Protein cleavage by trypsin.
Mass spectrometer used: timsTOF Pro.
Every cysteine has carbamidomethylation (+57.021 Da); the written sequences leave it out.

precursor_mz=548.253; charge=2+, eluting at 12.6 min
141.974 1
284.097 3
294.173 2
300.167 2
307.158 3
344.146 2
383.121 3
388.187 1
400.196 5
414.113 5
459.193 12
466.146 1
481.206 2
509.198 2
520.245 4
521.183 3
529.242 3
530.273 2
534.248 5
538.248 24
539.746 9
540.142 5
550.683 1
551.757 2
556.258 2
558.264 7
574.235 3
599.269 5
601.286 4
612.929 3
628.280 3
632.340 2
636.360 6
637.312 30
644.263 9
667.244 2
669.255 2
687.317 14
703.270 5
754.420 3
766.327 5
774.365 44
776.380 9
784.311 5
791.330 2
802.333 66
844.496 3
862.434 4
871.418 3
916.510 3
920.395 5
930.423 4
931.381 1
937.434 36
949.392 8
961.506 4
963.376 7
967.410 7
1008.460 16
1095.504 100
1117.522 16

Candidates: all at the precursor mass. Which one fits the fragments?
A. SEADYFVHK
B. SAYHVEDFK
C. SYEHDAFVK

It's B: SAYHVEDFK.

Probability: 99%
Marked peaks: 1095.504 [prec], 802.333 [b7], 774.365 [y6], 937.434 [y7], 637.312 [y5], 538.248 [y4], 1008.460 [y8], 687.317 [b6], 459.193 [b4], 539.746 [prec-17^2+], 949.392 [b8], 558.264 [b5], 400.196 [int YHV], 920.395 [y7-17], 784.311 [b7-18], 520.245 [y4-18], 294.173 [y2], 931.381 [b8-18]